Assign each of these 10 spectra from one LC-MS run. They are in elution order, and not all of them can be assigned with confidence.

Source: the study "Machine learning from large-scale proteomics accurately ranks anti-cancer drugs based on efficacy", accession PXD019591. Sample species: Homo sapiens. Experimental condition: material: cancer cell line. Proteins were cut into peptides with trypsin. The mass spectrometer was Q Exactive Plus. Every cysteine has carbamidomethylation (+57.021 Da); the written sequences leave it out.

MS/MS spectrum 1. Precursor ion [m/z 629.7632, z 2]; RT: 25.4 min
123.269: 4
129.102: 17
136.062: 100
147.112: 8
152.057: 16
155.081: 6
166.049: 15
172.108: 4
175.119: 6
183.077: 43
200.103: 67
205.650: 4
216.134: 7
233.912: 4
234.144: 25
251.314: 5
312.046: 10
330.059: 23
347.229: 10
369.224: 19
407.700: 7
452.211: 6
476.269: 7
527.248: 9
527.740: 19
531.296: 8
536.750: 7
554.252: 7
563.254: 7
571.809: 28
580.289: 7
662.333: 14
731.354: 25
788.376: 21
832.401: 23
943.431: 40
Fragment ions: b(2) 200.10, b(2)-NH3 183.08, y(7)-H3PO4 731.35, y(2) 234.14, y(8)-H3PO4 832.40, y(1)-H2O 129.10, y(6) 662.33, y(3) 347.23, y(1) 147.11, y(4) 476.27, y(2)-H2O 216.13, a(2) 172.11
Peptide call: AQETS[+79.9663]GEEISK [90%]; else AQET[+79.9663]SGEEISK [10%]
Localization is not certain.

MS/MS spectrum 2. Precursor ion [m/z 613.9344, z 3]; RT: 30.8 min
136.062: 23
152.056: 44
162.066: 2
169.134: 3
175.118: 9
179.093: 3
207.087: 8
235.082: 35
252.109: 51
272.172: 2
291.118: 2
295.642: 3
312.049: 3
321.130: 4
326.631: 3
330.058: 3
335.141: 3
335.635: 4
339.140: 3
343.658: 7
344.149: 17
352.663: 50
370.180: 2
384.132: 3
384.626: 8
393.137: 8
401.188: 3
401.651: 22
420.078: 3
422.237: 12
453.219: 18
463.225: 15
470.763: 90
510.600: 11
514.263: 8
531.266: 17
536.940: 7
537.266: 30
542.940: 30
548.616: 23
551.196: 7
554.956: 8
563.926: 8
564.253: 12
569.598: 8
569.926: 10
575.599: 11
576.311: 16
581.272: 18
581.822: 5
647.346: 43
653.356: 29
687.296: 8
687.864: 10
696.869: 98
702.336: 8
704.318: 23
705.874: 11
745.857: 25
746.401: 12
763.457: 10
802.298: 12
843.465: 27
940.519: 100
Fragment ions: y(9) 940.52, y(9) 2+ 470.76, b(2) 252.11, y(6) 647.35, b(2)-NH3 235.08, y(8) 843.47, y(14)-H3PO4 2+ 745.86, b(7)-H3PO4 2+ 401.65, precursor-H3PO4 3+ 581.27, y(5) 576.31, y(4) 463.23, y(8) 2+ 422.24, b(7)-H3PO4 802.30, y(1) 175.12, y(13)-H3PO4 2+ 702.34, b(3)-H2O 321.13, b(3) 339.14
Peptide call: NHSGS[+79.9663]RT[+79.9663]PPVALNSSR [80%]; else NHS[+79.9663]GS[+79.9663]RTPPVALNSSR [10%]; else NHS[+79.9663]GSRT[+79.9663]PPVALNSSR [5%]
Localization is not certain.

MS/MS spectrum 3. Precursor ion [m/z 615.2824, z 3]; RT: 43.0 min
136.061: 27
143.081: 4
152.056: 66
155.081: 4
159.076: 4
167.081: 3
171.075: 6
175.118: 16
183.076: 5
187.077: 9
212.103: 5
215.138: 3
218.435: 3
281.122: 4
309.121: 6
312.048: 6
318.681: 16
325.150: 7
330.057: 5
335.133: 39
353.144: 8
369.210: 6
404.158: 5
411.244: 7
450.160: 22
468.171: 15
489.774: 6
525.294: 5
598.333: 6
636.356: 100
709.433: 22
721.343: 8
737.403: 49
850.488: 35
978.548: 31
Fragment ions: y(5) 636.36, y(6) 737.40, y(7) 850.49, y(9) 978.55, y(1) 175.12, y(5) 2+ 318.68, b(5)-H3PO4 468.17, b(4)-H3PO4 353.14, y(3) 411.24, y(9) 2+ 489.77, b(2) 183.08, y(10) 2+ 525.29, a(2) 155.08, internal GT 159.08, internal LT 215.14
Peptide call: [-17.0265]-QAS[+79.9663]TDAGTAGALTPQHVR [55%]; else [-17.0265]-QAST[+79.9663]DAGTAGALTPQHVR [40%]
Localization is not certain.

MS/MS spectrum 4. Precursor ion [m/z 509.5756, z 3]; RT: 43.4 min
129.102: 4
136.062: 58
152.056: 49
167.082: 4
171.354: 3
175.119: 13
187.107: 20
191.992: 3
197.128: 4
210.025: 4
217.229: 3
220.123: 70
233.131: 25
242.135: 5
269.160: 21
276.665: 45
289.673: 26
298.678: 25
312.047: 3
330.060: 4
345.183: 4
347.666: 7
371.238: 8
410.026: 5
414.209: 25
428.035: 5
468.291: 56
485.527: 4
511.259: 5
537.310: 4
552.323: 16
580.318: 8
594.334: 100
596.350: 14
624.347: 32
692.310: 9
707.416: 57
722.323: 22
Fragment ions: y(6)-H3PO4 594.33, y(7)-H3PO4 707.42, y(4) 468.29, b(6)-H3PO4 624.35, b(4)-H3PO4 414.21, b(6) 722.32, y(5)-H3PO4 2+ 269.16, y(1) 175.12, y(6) 692.31, y(3) 371.24, b(5)-H3PO4 511.26, y(5)-H3PO4 537.31, internal PV 197.13, b(3) 345.18
Peptide call: RSTS[+79.9663]PIIGS[+79.9663]PPVR [90%]

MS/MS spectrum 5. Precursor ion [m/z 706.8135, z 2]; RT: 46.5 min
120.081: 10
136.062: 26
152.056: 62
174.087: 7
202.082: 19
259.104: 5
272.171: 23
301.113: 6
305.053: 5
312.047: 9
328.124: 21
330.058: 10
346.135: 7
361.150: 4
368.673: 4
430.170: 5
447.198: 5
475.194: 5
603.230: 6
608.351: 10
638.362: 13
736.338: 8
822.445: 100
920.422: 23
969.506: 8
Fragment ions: y(8)-H3PO4 822.45, y(8) 920.42, y(2) 272.17, b(4)-H2O 328.12, b(2) 202.08, y(6)-H3PO4 638.36, imm F 120.08, y(6) 736.34, y(9)-H3PO4 969.51, b(4) 346.14, a(2) 174.09, b(3) 259.10, b(5)-H2O 475.19, y(6) 2+ 368.67
Peptide call: NSGSFPSPSIS[+79.9663]PR [85%]; else NSGSFPSPS[+79.9663]ISPR [10%]
Localization is not certain.

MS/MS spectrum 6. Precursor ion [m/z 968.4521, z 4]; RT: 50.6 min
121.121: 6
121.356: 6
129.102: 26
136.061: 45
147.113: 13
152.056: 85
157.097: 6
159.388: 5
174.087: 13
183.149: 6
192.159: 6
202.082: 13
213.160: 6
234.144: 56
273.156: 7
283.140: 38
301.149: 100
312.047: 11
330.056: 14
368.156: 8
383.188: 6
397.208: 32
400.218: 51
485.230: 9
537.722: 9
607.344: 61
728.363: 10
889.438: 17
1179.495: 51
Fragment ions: b(3) 301.15, y(5) 607.34, y(2) 234.14, y(11) 1179.50, b(4) 400.22, b(3)-H2O 283.14, y(3) 397.21, y(1)-H2O 129.10, y(1) 147.11, a(2) 174.09, b(2) 202.08, a(3) 273.16, internal VI 213.16, internal GV 157.10, b(4)-NH3 383.19
Peptide call: NSVVISNPHATMTQQGNLDSPSGSGVLSSGSSS[+79.9663]PLYSK [35%]; else NSVVISNPHATMTQQGNLDSPSGSGVLSSGS[+79.9663]SSPLYSK [10%]; else NSVVISNPHATMTQQGNLDSPSGSGVLSSGSS[+79.9663]SPLYSK [10%]; else anything else [45%]
Localization is not certain.

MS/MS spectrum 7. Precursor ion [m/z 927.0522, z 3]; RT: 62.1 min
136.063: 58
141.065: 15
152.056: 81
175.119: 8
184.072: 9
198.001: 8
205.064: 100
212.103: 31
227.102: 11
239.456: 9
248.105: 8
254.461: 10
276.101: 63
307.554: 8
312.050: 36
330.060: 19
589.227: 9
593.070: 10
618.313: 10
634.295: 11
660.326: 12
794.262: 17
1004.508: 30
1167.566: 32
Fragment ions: b(2) 205.06, b(3) 276.10, b(3)-CH4SO 212.10, b(2)-CH4SO 141.07, b(6) 589.23, a(3) 248.11
Peptide call: M[+15.9949]GAPESGLAEYLFDKHTLGDS[+79.9663]DNES [20%]; else M[+15.9949]GAPESGLAEYLFDKHTLGDSDNES[+79.9663] [15%]; else M[+15.9949]GAPESGLAEYLFDKHT[+79.9663]LGDSDNES [10%]; else M[+15.9949]GAPESGLAEY[+79.9663]LFDKHTLGDSDNES [10%]; else anything else [45%]
Localization is not certain.

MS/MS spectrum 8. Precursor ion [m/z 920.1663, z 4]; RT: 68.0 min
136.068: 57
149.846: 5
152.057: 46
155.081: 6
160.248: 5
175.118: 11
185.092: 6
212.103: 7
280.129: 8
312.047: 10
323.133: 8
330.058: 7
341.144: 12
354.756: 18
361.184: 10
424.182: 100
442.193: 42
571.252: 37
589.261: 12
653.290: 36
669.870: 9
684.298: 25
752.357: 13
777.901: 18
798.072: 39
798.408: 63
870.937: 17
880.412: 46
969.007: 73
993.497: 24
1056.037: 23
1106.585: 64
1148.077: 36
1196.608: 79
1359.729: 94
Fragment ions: y(21) 2+ 1196.61, y(16) 2+ 969.01, y(21) 3+ isotope 798.41, y(21) 3+ 798.07, y(20) 2+ 1148.08, y(18) 2+ 1056.04, y(13) 2+ 777.90, y(14) 2+ 870.94, y(1) 175.12, y(11) 2+ 669.87, b(3)-H3PO4 280.13
Peptide call: [+42.0106]-AS[+79.9663]PSSFTYYCPPSSSPVWSEPLYSLRPEHAR [40%]; else [+42.0106]-ASPSSFTY[+79.9663]YCPPSSSPVWSEPLYSLRPEHAR [25%]; else [+42.0106]-ASPSSFTYY[+79.9663]CPPSSSPVWSEPLYSLRPEHAR [15%]; else [+42.0106]-ASPS[+79.9663]SFTYYCPPSSSPVWSEPLYSLRPEHAR [5%]; else anything else [15%]
Localization is not certain.

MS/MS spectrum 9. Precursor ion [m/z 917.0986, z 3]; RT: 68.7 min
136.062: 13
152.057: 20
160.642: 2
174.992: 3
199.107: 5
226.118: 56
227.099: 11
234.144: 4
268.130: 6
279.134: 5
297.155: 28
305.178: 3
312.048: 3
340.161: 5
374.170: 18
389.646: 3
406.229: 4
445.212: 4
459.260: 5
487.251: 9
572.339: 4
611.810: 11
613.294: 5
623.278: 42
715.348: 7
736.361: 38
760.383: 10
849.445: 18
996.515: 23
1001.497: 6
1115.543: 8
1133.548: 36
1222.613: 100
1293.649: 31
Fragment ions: y(11) 1222.61, internal PQ 226.12, y(6) 623.28, y(7) 736.36, b(11)-H3PO4 1133.55, y(12) 1293.65, internal PQA 297.16, y(9) 996.52, y(8) 849.45, internal PEF 374.17, y(11) 2+ 611.81, internal PEFI 487.25, b(3)-H3PO4 268.13, b(2) 199.11, internal NPQ 340.16, y(2) 234.14, y(4) 406.23, y(3) 305.18
Peptide call: TPS[+79.9663]YSISSTLNPQAPEFILGCTASK [25%]; else TPSYS[+79.9663]ISSTLNPQAPEFILGCTASK [25%]; else TPSYSIS[+79.9663]STLNPQAPEFILGCTASK [20%]; else TPSYSISS[+79.9663]TLNPQAPEFILGCTASK [10%]; else anything else [20%]
Localization is not certain.

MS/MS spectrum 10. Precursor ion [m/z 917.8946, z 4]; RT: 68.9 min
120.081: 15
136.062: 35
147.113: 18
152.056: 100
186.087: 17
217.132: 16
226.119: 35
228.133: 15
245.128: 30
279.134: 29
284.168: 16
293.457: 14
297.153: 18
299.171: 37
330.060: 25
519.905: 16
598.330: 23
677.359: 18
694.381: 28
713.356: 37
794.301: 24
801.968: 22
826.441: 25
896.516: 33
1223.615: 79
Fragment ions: y(6) 713.36, internal LGQ 299.17, b(8)-H3PO4 694.38, y(7) 826.44, y(5) 598.33, b(4)-H3PO4 297.15, y(1) 147.11, y(2) 284.17, imm F 120.08, b(3) 228.13
Peptide call: LGGS[+79.9663]VLGQIPFLQNCEDEDSDEDDELDSVQHK [65%]; else LGGSVLGQIPFLQNCEDEDS[+79.9663]DEDDELDSVQHK [25%]
Localization is not certain.